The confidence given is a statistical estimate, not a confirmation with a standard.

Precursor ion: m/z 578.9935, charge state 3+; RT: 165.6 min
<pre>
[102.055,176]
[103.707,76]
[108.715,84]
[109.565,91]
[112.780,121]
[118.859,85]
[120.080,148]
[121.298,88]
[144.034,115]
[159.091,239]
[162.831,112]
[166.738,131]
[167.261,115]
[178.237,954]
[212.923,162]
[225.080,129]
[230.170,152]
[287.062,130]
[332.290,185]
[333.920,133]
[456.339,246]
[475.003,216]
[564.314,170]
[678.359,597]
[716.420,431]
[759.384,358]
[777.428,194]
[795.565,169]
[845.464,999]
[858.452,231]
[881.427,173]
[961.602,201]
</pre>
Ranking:
1. (+229.16)-LLMEELVNFIER | 0.99
Modifications: a TMT 6/10/11-plex tag on the N-terminus | Formula: C76[13C]4H132N17[15N]O22S | Calculated monoisotopic mass: 1733.9589 Da | Mass error: -0.1 ppm | Explained intensity: 42% | Bond coverage: 6 of 11 | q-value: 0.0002 | Protein's organism: Felis catus
Peak labels:
mz,ion
845.464,b5
678.359,y5
716.420,b4
456.339,b2
777.428,y6
102.055,imm. E
564.314,y4
230.170,intact tag
120.080,imm. F

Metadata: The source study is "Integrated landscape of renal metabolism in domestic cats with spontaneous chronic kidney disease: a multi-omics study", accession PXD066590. The sample was taken from Felis catus. Conditions of this sample: material: kidney medulla. Peptides were produced with trypsin as the protease. Note that the instrument was Orbitrap Fusion Lumos.